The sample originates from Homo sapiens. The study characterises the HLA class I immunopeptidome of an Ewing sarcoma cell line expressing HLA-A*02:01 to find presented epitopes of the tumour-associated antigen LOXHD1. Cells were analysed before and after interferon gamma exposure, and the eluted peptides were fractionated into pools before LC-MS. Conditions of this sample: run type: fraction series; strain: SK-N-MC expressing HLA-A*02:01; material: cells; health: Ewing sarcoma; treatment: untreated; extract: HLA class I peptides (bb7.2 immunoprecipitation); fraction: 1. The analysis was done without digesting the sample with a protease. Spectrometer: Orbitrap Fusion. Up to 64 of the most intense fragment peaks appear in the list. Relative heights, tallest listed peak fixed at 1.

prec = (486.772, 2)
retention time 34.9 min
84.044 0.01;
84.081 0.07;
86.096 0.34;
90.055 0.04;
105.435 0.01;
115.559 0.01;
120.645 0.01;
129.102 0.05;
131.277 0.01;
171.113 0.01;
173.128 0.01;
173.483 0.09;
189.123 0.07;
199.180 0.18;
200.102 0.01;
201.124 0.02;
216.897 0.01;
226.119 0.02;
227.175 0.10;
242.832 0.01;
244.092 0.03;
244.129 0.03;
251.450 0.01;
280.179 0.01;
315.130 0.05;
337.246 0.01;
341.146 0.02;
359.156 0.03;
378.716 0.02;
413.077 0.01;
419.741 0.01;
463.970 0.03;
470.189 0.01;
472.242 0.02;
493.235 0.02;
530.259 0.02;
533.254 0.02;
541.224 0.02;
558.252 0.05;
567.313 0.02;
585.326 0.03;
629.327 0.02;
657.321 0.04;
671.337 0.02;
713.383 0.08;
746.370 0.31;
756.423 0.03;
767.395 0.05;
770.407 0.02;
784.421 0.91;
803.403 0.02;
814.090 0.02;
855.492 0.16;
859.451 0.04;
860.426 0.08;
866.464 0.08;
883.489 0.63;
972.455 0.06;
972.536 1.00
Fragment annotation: p 972.536, b7 784.421, b8 883.489, imm L/I 86.096, y7 746.370, a2 199.180, a8 855.492, b2 227.175, b6 713.383, b8-NH3 866.464, y2 189.123, imm K-NH3 84.081, internal DQA 315.130, b7-NH3 767.395, y8 859.451, y1 90.055, internal DQ 244.092, b5 585.326, internal DKD 359.156, internal DK 244.129, a7 756.423, b5-H2O 567.313, internal LDKD 472.242, y2-H2O 171.113, imm Q-NH3 84.044, internal QA 200.102
What it could be:
1. LLDKDQAVA, 0.99
Modified residues: none; Theoretical neutral mass: 971.5288 Da; Bonds covered: 6 of 8; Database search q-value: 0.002; Source protein: DNA-dependent protein kinase catalytic subunit (PRKDC, P78527); Position in protein: 3505-3513; Taxon: Homo sapiens